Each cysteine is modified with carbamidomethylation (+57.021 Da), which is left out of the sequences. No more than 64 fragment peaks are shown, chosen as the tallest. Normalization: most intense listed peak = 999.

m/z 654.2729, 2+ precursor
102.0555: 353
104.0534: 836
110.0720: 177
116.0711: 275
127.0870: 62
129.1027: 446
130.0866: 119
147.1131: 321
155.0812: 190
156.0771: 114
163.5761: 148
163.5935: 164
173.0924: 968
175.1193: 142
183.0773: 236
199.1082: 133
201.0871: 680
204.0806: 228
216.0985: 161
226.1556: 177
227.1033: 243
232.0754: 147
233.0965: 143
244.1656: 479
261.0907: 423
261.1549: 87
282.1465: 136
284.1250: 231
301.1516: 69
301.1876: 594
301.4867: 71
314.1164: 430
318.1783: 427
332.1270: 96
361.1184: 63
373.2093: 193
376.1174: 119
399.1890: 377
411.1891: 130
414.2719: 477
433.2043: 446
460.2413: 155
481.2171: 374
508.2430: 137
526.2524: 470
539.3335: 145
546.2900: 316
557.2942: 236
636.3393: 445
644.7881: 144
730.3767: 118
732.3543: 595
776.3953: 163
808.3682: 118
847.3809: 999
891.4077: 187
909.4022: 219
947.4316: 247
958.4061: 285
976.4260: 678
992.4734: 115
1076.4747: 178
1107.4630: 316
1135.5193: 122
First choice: EAMEDGEIDGNK
Confidence: confident
Theoretical neutral mass: 1306.5347 Da
Precursor error: -2.6 ppm
Backbone bonds with an ion: 9 of 11
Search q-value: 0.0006
Stretches of unproven order: E1-A2, G6-E7
Peak identities: [(847.3809, "y8"), (173.0924, "a2"), (104.0534, "Imm-M"), (201.0871, "b2"), (976.4260, "y9"), (732.3543, "y7"), (433.2043, "y4"), (129.1027, "y1-H2O"), (314.1164, "b3-H2O"), (318.1783, "y3"), (261.0907, "int ME"), (102.0555, "a1"), (147.1131, "y1"), (1107.4630, "y10"), (546.2900, "y5"), (958.4061, "y9-H2O"), (183.0773, "b2-H2O"), (233.0965, "int ME-CO"), (376.1174, "int MED"), (130.0866, "y1-NH3"), (332.1270, "b3"), (261.1549, "y2"), (301.1516, "y3-NH3")]

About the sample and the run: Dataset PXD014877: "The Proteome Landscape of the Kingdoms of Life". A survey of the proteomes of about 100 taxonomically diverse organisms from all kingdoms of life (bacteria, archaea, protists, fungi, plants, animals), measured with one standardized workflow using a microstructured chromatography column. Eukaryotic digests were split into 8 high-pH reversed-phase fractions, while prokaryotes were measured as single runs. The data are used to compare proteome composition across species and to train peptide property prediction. For digestion, trypsin was used. Fragmentation by HCD; spectra measured on Q Exactive.